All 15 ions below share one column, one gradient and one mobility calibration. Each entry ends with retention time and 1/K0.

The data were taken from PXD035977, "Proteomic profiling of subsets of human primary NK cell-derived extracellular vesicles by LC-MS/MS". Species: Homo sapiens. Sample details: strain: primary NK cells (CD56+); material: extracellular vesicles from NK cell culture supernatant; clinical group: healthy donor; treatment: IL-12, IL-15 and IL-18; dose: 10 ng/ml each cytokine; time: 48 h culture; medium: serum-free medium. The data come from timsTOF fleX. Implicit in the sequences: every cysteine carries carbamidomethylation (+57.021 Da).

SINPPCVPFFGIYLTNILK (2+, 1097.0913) RT 62.6 min; 1/K0 = 1.260
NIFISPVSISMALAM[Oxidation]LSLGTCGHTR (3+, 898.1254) RT 60.1 min; 1/K0 = 1.129
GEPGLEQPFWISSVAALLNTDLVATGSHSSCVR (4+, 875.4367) RT 61.1 min; 1/K0 = 1.121
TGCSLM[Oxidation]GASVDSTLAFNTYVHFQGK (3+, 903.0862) RT 37.6 min; 1/K0 = 1.127
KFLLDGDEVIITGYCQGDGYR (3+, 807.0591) RT 38.4 min; 1/K0 = 1.048
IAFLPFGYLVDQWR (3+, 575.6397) RT 59.8 min; 1/K0 = 0.890
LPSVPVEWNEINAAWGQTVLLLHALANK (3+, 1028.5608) RT 64.9 min; 1/K0 = 1.240
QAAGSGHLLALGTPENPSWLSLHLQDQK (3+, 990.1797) RT 37.7 min; 1/K0 = 1.118
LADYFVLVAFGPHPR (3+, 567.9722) RT 44.9 min; 1/K0 = 0.896
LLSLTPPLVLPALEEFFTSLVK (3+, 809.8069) RT 65.7 min; 1/K0 = 1.125
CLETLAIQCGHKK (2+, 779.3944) RT 11.4 min; 1/K0 = 1.122
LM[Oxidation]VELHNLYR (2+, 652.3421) RT 21.9 min; 1/K0 = 1.008
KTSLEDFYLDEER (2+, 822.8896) RT 26.0 min; 1/K0 = 1.080
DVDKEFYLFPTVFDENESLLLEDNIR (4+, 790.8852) RT 59.5 min; 1/K0 = 1.013
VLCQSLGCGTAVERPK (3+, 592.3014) RT 14.7 min; 1/K0 = 0.884